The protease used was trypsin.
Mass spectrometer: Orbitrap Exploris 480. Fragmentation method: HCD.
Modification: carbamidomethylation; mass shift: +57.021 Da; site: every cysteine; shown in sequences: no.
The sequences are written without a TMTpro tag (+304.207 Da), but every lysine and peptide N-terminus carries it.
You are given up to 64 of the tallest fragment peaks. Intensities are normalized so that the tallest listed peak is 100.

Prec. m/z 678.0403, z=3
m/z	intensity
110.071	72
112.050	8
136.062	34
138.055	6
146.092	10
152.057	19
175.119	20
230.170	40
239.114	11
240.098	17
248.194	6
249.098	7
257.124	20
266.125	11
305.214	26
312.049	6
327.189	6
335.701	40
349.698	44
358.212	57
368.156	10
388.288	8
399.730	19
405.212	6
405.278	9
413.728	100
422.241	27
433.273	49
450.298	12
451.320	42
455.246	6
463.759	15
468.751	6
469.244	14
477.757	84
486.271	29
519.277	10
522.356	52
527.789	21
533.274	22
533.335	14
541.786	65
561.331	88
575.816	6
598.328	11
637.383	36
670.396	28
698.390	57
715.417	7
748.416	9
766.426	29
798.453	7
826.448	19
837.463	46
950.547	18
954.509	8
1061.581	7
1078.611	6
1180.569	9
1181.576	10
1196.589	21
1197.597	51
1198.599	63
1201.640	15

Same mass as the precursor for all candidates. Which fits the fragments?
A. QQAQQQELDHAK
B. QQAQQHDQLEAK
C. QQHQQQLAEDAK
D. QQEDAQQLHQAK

C

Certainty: 99%
Ion assignments: 413.728 (b4^2+), 561.331 (b2), 477.757 (b5^2+), 110.071 (immonium H), 541.786 (b6^2+), 698.390 (b3), 522.356 (y2), 433.273 (b1), 837.463 (y5), 349.698 (b3^2+), 451.320 (y1), 637.383 (y3), 766.426 (y4), 670.396 (a3), 305.214 (intact tag), 533.274 (b6-NH3^2+), 257.124 (int QQ), 826.448 (b4), 950.547 (y6), 469.244 (b5-NH3^2+), 533.335 (a2), 266.125 (int QH), 598.328 (b7^2+), 405.278 (a1), 748.416 (y4-H2O), 954.509 (b5), 798.453 (a4), 1061.581 (y7-NH3), 1078.611 (y7), 405.212 (b4-NH3^2+), 468.751 (b5-H2O^2+)